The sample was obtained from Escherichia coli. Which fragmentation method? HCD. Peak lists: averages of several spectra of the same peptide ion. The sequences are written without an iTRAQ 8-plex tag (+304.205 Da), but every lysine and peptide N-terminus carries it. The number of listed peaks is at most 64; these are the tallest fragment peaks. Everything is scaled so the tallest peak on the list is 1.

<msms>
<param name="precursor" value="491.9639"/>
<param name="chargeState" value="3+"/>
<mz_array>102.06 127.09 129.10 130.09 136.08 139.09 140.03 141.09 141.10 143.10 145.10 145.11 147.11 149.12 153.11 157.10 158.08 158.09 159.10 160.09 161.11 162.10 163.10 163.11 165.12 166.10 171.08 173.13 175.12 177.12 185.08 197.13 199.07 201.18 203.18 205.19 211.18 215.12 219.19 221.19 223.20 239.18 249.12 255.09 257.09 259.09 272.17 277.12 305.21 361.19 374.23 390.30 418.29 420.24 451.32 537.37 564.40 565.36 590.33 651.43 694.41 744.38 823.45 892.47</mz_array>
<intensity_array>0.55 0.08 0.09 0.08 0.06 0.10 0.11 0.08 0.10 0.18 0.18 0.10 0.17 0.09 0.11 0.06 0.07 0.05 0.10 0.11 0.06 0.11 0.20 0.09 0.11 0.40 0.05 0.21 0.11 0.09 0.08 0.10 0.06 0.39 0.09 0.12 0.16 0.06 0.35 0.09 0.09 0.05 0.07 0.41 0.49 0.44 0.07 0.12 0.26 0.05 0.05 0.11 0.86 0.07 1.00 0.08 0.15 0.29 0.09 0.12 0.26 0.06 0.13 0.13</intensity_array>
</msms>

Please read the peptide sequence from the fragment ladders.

The precursor's neutral mass is 1472.870 Da, given m/z 491.9639 and charge 3+.

Stepping through the y ions from the C-terminus, beginning from water plus a proton (19.018):
y1 451.32: +432.30 = K(+304.21)
y2 564.40: +113.08 = L/I
y3 651.43: +87.03 = S
Last y ion to whole peptide (MH+): 822.45 = a gap of unknown composition

The b series is read from the N-terminus and starts from a proton (1.007):
b1 418.29: +417.28 = L/I with the terminal +304.21
b2 565.36: +147.07 = F
b3 694.41: +129.05 = E
b4 823.45: +129.04 = E
Gap between the last b ion and the whole peptide (MH+, less water): 632.42 = a gap of unknown composition

Peptide match LFEESLK; calc. mass 1472.870 Da. The masses do not tell L from I, so that choice is not read from the ladders.

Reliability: 0.99
Annotation:
immonium E: 102.06
cleaved tag: 305.21
a1: 390.30
b1: 418.29
y1: 451.32
a2: 537.37
y2: 564.40
b2: 565.36
y3: 651.43
b3: 694.41
b4: 823.45
b5-H2O: 892.47